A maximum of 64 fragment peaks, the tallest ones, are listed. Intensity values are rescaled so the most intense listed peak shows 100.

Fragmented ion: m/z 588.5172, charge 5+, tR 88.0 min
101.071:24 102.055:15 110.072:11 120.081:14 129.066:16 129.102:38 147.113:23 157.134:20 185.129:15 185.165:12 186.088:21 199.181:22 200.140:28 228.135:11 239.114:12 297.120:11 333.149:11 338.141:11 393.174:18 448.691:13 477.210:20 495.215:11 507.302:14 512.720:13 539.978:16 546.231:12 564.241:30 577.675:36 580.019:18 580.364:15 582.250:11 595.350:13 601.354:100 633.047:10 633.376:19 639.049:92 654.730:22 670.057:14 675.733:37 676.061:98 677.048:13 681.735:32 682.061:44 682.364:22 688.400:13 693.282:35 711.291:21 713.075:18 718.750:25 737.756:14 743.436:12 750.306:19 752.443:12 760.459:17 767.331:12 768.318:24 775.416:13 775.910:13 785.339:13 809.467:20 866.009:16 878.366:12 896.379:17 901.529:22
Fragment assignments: 147.113 is y1 +K; 760.459 is y6; 688.400 is y11(2+); 752.443 is y12(2+) +K; 809.467 is y13(2+) +N; 539.978 is y13(3+); 866.009 is y14(2+) +L; 577.675 is y14(3+); 901.529 is y15(2+) +A; 601.354 is y15(3+); 639.049 is y16(3+) +L; 681.735 is y17(3+) +Q; 743.436 is y19(3+) +GQ; 495.215 is b4; 582.250 is b5 +S; 711.291 is b6 +E; 768.318 is b7 +G; 896.379 is b8 +Q; 448.691 is b8(2+); 512.720 is b9(2+) +Q; 129.102 is y1-18; 477.210 is b4-18; 564.241 is b5-18; 693.282 is b6-18; 750.306 is b7-18; 878.366 is b8-18; 102.055 is a1; 157.134 is int LA-28; 185.129 is int LA; 186.088 is int GQ; 200.140 is int LN-28; 228.135 is int LN; 101.071 is immonium Q; 110.072 is immonium H
Sequences that fit:
  ELHDSEGQQLALNKEIM[Oxidation]ILKDKLEK, probability 99%
Modifications: oxidation on M17
Elemental formula: C127H216N34O43S
Calculated mass: 2937.5481 Da
Backbone bonds with an ion: 13 of 24
Protein: Serine/threonine-protein kinase MRCK alpha (CDC42BPA, Q5VT25)
Organism: Homo sapiens
Measured neutral mass: 2937.550 Da
Residues whose order the peaks leave open: E1-D4, E15-L19, K20-E24

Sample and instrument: The sample was prepared from Homo sapiens. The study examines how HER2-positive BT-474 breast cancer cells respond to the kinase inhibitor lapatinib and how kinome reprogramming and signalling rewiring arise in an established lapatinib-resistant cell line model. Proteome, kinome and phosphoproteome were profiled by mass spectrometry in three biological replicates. Sample details: material: cultured breast cancer cells. Digestion of the proteins employed trypsin. The fragmentation method was HCD.